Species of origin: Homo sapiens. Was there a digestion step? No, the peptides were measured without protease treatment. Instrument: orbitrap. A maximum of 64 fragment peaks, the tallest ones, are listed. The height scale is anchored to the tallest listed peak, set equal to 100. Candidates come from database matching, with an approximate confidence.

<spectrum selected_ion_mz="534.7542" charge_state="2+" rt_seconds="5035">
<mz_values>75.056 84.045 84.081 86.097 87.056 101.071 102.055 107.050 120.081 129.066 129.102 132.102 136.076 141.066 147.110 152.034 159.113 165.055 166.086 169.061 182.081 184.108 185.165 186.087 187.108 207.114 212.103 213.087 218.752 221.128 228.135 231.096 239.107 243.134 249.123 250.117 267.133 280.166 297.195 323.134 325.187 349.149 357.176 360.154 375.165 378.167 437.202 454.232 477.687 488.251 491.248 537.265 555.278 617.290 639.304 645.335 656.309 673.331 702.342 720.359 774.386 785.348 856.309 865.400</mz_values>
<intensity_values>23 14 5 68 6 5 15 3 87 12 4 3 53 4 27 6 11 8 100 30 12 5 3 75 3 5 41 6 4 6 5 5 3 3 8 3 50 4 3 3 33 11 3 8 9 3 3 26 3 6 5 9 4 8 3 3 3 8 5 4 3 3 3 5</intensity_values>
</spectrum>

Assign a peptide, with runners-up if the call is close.
GQYPNLETF (prob. 0.99)

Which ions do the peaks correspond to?
166.086 → y1
267.133 → y2
720.359 → y6
186.087 → b2
349.149 → b3
673.331 → b6
249.123 → y2-H2O
378.167 → y3-H2O
491.248 → y4-H2O
702.342 → y6-H2O
865.400 → y7-H2O
169.061 → b2-NH3
656.309 → b6-NH3
785.348 → b7-NH3
645.335 → a6
184.108 → PN-CO internal
212.103 → PN internal
213.087 → ET-H2O internal
228.135 → NL internal
231.096 → ET internal
243.134 → LE internal
325.187 → PNL internal
357.176 → NLE internal
375.165 → YPN internal
454.232 → PNLE internal
488.251 → YPNL internal
555.278 → PNLET internal
84.045 → immonium E-H2O
86.097 → immonium L/I
87.056 → immonium N
101.071 → immonium Q
102.055 → immonium E
120.081 → immonium F
136.076 → immonium Y

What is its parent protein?
Bromodomain adjacent to zinc finger domain protein 2B (BAZ2B, Q9UIF8), residues 2117 to 2125.